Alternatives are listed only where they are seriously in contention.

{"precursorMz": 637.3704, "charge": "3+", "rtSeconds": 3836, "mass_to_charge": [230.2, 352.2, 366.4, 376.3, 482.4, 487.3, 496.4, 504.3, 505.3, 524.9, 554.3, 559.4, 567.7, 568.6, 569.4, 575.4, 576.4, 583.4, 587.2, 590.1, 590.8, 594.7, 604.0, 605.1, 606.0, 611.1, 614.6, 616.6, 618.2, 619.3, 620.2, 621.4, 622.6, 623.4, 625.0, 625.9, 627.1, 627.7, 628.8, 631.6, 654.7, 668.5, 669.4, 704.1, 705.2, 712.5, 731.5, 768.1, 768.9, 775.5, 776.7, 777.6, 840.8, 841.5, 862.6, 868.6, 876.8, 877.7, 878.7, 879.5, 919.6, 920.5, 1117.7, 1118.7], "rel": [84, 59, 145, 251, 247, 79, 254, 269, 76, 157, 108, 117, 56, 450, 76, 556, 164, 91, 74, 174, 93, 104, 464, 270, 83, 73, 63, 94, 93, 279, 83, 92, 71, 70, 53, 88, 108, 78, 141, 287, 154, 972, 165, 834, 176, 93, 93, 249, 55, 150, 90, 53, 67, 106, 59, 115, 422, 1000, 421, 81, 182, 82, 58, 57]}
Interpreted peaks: 668.5 [b9²⁺]; 704.1 [b10²⁺]; 575.4 [y3]; 604.0 [b8²⁺]; 568.6 [b7²⁺]; 631.6 [parent-H2O³⁺]; 504.3 [y2]; 496.4 [b5²⁺]; 376.3 [y1]; 768.1 [b11²⁺]; 919.6 [y7]; 576.4 [y3 M+1]; 524.9 [b6²⁺]; 775.5 [y5]; 366.4 [b3²⁺]; 559.4 [b7-H2O²⁺ or a1]; 590.8 [y9²⁺]; 731.5 [b3]; 776.7 [y5 M+1]; 920.5 [y7 M+1]; 487.3 [y2-NH3]; 505.3 [y2 M+1]; 862.6 [y6]; 1117.7 [b7-H2O]; 625.0 [y10-H2O²⁺]
Ranked matches: {"[+229.1629]-K[+229.1629]GSPYGSAEAQK[+229.1629]": "high, 99%"}
PTMs: a TMT 6/10/11-plex tag on the N-terminus, a TMT 6/10/11-plex tag on K1 and a TMT 6/10/11-plex tag on K12; Monoisotopic mass: 1909.0878 Da; Error: +0.8 ppm; Share of listed intensity explained: 52%; Protein match: Discoidin, CUB and LCCL domain-containing protein 1 (DCBLD1, Q8N8Z6); Protein positions: 486-497; Measured neutral mass: 1909.089 Da

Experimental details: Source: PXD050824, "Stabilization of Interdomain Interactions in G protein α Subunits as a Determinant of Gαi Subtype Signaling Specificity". Sample organism: Homo sapiens. Protein cleavage by trypsin. Run on Orbitrap Fusion, fragmented with CID. Fragment masses are of low resolution, good to about 0.5 m/z.